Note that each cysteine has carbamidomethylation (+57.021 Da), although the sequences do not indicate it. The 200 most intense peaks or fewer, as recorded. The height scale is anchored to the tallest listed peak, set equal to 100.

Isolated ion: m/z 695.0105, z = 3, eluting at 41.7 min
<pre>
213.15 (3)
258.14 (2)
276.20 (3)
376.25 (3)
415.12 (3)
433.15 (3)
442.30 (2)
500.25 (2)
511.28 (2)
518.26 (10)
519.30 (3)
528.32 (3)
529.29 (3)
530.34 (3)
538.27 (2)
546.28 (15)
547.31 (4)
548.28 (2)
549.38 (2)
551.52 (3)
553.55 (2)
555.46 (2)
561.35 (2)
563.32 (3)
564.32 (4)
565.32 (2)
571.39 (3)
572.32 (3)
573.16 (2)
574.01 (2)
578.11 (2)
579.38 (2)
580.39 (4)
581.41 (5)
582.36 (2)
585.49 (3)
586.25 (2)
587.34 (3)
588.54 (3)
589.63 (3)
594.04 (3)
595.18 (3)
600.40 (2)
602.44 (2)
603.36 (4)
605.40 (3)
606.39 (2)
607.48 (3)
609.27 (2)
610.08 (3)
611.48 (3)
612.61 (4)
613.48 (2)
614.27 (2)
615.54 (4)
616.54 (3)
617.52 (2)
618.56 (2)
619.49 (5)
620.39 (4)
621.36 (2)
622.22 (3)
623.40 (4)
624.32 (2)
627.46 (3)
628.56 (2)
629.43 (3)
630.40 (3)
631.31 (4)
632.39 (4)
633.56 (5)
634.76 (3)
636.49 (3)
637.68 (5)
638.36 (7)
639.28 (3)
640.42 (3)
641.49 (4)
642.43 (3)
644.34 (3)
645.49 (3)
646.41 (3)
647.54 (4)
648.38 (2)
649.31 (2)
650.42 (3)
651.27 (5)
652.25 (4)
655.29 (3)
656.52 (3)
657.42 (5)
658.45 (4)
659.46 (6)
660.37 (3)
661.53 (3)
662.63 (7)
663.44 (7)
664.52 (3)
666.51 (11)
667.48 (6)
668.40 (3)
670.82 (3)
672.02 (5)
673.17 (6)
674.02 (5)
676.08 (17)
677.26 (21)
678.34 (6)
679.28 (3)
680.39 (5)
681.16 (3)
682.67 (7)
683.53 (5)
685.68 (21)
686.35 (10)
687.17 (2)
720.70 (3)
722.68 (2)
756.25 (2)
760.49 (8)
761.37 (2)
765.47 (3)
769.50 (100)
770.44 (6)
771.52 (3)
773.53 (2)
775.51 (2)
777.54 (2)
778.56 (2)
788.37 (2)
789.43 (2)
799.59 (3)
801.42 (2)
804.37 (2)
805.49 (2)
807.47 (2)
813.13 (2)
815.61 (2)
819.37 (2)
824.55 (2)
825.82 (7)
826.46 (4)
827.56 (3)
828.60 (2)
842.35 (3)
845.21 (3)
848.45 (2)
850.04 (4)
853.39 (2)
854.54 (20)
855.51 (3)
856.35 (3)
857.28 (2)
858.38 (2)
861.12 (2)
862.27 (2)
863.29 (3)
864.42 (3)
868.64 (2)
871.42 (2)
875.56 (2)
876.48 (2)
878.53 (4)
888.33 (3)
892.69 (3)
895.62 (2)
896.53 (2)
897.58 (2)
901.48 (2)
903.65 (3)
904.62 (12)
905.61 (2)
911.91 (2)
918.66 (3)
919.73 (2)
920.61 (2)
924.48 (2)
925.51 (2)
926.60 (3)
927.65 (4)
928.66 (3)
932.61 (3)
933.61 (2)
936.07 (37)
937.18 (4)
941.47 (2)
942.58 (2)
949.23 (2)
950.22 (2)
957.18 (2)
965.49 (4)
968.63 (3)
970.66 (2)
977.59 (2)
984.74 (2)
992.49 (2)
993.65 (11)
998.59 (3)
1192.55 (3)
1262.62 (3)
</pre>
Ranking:
1. PDYGLPPLAGHSLSWTDEK (99%)
Molecular formula: C95H139N23O30
Error: +1.8 ppm
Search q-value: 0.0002
Specificity: one end was not made by the enzyme
Order not shown by the fragments: P6-A9, G10-H11, S12-D17, E18-K19
Marked peaks: 213.15 is b2 | 276.20 is y2 | 376.25 is b3 | 433.15 is b4 | 518.26 is a5 | 546.28 is b5 | 547.31 is b5 13C | 769.50 is y14++ | 854.54 is y16++ | 904.62 is b17++ | 924.48 is b9 | 936.07 is y17++ | 965.49 is y8 | 993.65 is y18++

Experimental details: Experimental condition: run type: standard; material: synthetic tryptic peptide pool. Fragment spectra were generated by CID and measured on Orbitrap Fusion ETD. MS2 resolution: low (0.5 m/z tolerance). No biological sample was used; the peptides were synthesised.